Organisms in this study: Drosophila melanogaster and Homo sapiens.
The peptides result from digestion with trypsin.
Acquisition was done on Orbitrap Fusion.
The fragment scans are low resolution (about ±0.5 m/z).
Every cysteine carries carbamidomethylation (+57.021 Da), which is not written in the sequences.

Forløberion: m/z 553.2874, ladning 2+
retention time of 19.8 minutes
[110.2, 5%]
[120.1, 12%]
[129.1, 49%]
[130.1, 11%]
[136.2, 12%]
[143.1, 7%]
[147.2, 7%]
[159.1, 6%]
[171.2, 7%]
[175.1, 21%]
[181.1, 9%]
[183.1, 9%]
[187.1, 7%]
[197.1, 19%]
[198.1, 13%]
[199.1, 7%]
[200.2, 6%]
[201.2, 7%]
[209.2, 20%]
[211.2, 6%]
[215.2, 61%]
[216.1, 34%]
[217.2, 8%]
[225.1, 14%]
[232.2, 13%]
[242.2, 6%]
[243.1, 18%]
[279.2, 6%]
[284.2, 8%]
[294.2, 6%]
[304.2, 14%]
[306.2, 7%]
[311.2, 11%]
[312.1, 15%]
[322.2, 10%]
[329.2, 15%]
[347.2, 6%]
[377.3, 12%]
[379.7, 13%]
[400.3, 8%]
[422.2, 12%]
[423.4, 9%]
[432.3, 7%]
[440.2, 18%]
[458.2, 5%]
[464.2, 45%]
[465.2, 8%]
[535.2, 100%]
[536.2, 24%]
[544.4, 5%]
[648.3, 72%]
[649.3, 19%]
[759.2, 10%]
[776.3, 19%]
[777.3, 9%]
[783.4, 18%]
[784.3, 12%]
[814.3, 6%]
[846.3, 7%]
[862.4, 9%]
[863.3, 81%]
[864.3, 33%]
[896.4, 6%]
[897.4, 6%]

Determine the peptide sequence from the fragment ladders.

The neutral mass is 1104.560 Da for the 2+ precursor at m/z 553.2874.

y series from the C-terminal end, starting value H2O + H+ (19.018):
y1 175.1: +156.1 = R
y2 306.2: +131.1 = M
y3 377.3: +71.1 = A
y4 464.2: +86.9 = S
y5 535.2: +71.0 = A
y6 648.3: +113.1 = L/I
y7 776.3: +128.0 = K/Q
y8 863.3: +87.0 = S
MH+ exceeds the last y ion by 242.3, corresponding to perhaps E + L/I, or K/Q + N (order unknown)

b series read N-terminus first; origin at a proton (1.007):
b2 243.1: +242.1 = perhaps E + L/I, or K/Q + N (order unknown)
b4 458.2: +215.1 = perhaps K/Q + S, or N + T (order unknown)

These singly charged ions give only part of the sequence: <242.1>S(K/Q)LASAMR. Read L as L or I.

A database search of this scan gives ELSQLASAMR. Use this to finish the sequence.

The gap of 242.1 is EL, calculated 242.127.
The whole peptide comes to 1104.560 Da, against 1104.560 measured.

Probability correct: 0.99
Assigned peaks: y1 175.1, y2 306.2, y3 377.3, y4 464.2, y5 535.2, y6 648.3, y7 776.3, y8 863.3, y8^2 432.3, b2 243.1, b4 458.2, y8-NH3 846.3, b2-H2O 225.1, b3-H2O 312.1, b4-H2O 440.2, b8-NH3 783.4, a2 215.2, precursor-H2O^2 544.4, y4 13C 465.2, y5 13C 536.2, y6 13C 649.3, y7 13C 777.3, y8 13C 864.3